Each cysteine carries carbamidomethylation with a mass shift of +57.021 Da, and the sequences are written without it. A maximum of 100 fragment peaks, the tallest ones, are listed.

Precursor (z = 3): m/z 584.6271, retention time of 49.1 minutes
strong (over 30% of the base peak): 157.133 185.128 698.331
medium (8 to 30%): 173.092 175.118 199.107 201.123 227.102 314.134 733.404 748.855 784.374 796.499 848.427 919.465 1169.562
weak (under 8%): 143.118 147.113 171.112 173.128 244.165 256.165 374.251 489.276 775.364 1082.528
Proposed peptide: AIATPESYADMLDRAK (0.70) or AIATPESYADMIDRAK (0.25)
The I/L forms fit the peaks equally well.
Measured neutral mass: 1750.859 Da
Labelled peaks (first sequence):
- y1+, 147.113
- a2+, 157.133
- internal TP-CO, 171.112
- internal AT, 173.092
- b2+, 185.128
- internal TP, 199.107
- y2-NH3+, 201.123
- internal PE, 227.102
- b3+, 256.165
- internal PES, 314.134
- y3+, 374.251
- y4+, 489.276
- y12++, 698.331
- y6+, 733.404
- y13++, 748.855
- y14-H2O++, 775.364
- y14++, 784.374
- y7+, 848.427
- y8+, 919.465
- y9+, 1082.528
- y10+, 1169.562

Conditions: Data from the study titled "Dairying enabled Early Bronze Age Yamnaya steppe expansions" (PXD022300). The sample: organism: Homo sapiens; material: dental calculus (ancient). The sample was digested using trypsin. MS/MS acquired on Q Exactive HF.